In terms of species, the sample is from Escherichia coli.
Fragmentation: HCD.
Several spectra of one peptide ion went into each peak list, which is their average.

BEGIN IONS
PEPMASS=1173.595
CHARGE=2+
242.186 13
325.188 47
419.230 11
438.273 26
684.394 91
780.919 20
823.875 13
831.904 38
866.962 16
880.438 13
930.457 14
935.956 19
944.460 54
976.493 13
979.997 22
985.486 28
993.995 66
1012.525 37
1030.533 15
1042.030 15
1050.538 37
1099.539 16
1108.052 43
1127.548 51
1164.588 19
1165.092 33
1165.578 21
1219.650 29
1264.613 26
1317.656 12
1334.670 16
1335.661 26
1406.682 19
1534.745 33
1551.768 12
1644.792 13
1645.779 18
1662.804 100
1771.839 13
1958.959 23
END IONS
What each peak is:
  1662.804 b15
  684.394 y6
  993.995 b18²⁺
  944.460 b17²⁺
  1127.548 b10
  325.188 int(PQV)
  1108.052 b20²⁺
  831.904 b15²⁺
  1012.525 b9
  1050.538 b19²⁺
  1165.092 precursor-NH3²⁺
  1534.745 b14
  1219.650 y11
  985.486 b18-NH3²⁺
  1264.613 b11
  438.273 int(PQVL)
  1165.578 precursor-NH3²⁺ isotope
  1164.588 precursor-H2O²⁺
  935.956 b17-NH3²⁺
  1406.682 b13
  1645.779 b15-NH3
  1334.670 y12
  1099.539 b20-NH3²⁺
  1042.030 b19-NH3²⁺
  880.438 b16²⁺
  242.186 b2
  1644.792 b15-H2O
  1771.839 y16
Putative peptide: LKVYAGNEHN[Deamidated]HAAQQPQVLDI (0.98)
Modifications: deamidation on N10
Calculated mass: 2345.1764 Da
Cleavages seen: 13 of 20
Order not fixed by the main ion series: L1-K2, V3-A5, G6-H9